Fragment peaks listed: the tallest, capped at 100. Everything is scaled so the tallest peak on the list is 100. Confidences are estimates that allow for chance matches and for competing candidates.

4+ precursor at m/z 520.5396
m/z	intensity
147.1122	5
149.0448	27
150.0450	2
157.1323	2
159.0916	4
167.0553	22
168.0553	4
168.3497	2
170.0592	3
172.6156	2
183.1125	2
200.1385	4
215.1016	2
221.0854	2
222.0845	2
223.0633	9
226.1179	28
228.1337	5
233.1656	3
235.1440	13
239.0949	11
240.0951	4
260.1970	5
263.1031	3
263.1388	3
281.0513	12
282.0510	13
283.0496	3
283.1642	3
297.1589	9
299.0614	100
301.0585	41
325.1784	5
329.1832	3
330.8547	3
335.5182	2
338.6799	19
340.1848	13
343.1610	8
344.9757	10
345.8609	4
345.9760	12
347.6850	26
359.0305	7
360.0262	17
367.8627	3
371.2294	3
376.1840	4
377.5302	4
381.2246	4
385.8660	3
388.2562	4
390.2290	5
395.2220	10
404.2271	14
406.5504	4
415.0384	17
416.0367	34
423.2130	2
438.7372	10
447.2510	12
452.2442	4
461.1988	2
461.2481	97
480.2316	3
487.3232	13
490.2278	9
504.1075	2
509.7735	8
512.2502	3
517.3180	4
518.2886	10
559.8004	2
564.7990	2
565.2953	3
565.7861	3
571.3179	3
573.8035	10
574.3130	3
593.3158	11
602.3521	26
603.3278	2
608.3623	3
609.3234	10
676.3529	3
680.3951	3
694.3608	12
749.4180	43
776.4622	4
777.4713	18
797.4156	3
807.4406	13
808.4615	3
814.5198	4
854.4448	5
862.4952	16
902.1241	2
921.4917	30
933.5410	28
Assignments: 147.11 [y1], 200.14 [internal-LN-CO], 215.10 [internal-DV], 226.12 [internal-PQ], 228.13 [internal-LN], 260.20 [y2], 263.10 [internal-FD], 297.16 [b5++], 329.18 [internal-TLN], 338.68 [b6-H2O++], 340.18 [b9+++], 343.16 [internal-DVQ], 347.69 [b6++], 371.23 [y3-NH3], 376.18 [internal-LFD], 388.26 [y3], 404.23 [b7++], 406.55 [b11+++], 423.21 [b3], 452.24 [b8-H2O++], 461.25 [b8++], 480.23 [b4], 487.32 [y4], 490.23 [internal-FDVQ], 509.77 [b9++], 564.80 [b10-H2O++], 565.30 [b10-NH3++], 571.32 [y10-NH3++], 573.80 [b10++], 593.32 [b5], 602.35 [y5], 609.32 [b11++], 676.35 [b6-H2O], 694.36 [b6], 749.42 [y6], 807.44 [b7], 862.50 [y7], 921.49 [b8], 933.54 [y8]
ID: REHGLTLNPQALFDVQIK
Estimated probability: 99%
Monoisotopic mass: 2078.1273 Da
Mass error: +1.0 ppm
Matched intensity: 49%
Order not fixed by the main ion series: R1-H3

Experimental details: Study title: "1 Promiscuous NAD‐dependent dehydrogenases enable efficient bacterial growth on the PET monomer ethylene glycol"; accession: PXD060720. The sample under study is from Paracoccus denitrificans SD1. The sample: material: cells. Peptides were produced with trypsin as the protease. Run on Orbitrap Exploris 480, fragmented with HCD.